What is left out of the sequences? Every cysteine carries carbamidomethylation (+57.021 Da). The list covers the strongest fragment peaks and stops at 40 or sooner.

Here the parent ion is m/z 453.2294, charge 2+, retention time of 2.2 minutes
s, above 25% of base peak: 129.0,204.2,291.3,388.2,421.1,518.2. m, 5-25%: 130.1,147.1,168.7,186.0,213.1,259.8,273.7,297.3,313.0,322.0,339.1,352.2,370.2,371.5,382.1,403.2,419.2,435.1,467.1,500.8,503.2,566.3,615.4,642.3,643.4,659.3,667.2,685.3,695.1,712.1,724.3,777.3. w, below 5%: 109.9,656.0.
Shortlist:
* VM[+15.9949]RDPSGK [confident, 99%]
Modifications: oxidation on M2 | Elemental formula: C36H64N12O13S | Calculated mass: 904.4437 Da | Share of listed intensity explained: 55% | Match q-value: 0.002 | Neutral mass: 904.444 Da | Order not fixed by the main ion series: V1-M2
Identified fragments:
y1-18 129.0
y1 147.1
y2 204.2
y3 291.3
y4-18 370.2
y4 388.2
b3 403.2
y5 503.2
b4 518.2
b5 615.4
y6-17 642.3
y6 659.3
b6-17 685.3

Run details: Protease used: trypsin. Run on Orbitrap Fusion Lumos. Expect fragment mass errors of up to 0.5 m/z.